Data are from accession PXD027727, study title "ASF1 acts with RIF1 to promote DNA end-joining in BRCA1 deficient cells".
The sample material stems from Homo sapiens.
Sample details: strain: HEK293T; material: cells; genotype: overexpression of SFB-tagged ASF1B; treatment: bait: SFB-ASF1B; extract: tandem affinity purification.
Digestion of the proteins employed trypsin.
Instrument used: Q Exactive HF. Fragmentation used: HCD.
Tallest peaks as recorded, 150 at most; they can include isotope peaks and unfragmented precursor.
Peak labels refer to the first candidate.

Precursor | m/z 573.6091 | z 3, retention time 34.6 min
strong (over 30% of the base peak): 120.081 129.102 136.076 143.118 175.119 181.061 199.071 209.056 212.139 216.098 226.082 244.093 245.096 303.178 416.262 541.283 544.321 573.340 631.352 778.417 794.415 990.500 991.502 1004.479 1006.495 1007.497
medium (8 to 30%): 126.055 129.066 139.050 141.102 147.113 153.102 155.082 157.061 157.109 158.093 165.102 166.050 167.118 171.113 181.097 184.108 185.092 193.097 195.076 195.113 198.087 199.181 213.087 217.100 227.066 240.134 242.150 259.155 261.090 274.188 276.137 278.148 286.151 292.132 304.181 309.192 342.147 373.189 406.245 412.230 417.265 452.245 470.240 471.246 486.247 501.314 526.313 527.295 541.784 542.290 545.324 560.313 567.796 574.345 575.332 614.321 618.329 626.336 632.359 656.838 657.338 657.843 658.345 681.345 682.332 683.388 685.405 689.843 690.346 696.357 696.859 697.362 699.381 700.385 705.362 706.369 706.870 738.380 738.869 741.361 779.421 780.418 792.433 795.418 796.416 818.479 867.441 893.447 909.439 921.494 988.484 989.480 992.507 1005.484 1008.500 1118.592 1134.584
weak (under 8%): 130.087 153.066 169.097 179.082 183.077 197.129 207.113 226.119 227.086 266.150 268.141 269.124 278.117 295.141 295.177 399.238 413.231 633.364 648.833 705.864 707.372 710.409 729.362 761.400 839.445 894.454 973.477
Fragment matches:
ion	m/z
immonium F	120.081
y1-H2O	157.109
y1-NH3	158.093
y1	175.119
a2	216.098
a2 iso1	217.100
b2-H2O	226.082
b2-NH3	227.066
b2-H2O iso1	227.086
b2	244.093
y2-NH3	286.151
y2	303.178
y2 iso1	304.181
PPM[Oxidation] internal	342.147
PM[Oxidation]K internal	373.189
y3-NH3	399.238
y3	416.262
y3 iso1	417.265
PPM[Oxidation]K internal	470.240
y4-H2O	526.313
y4-NH3	527.295
y4	544.321
y4 iso1	545.324
y9 2+	567.796
y5-NH3	614.321
y5	631.352
y5 iso1	632.359
y5 iso2	633.364
y11-CH4SO 2+	657.843
y11-CH4SO 2+ iso1	658.345
y11 2+	689.843
y11 2+ iso1	690.346
y12-H2O 2+	729.362
y6-NH3	761.400
y6	778.417
y6 iso1	779.421
y6 iso2	780.418
y7	893.447
y7 iso1	894.454
y8-H2O	988.484
y8-H2O iso1	989.480
y8	1006.495
y8 iso1	1007.497
y8 iso2	1008.500
y9	1134.584
Peptide matches:
1) ENPPM[Oxidation]KP[Oxidation]DFSQLQR: low, 55%
2) ENPP[Oxidation]MKP[Oxidation]DFSQLQR: very low, 10%
Localization is not certain.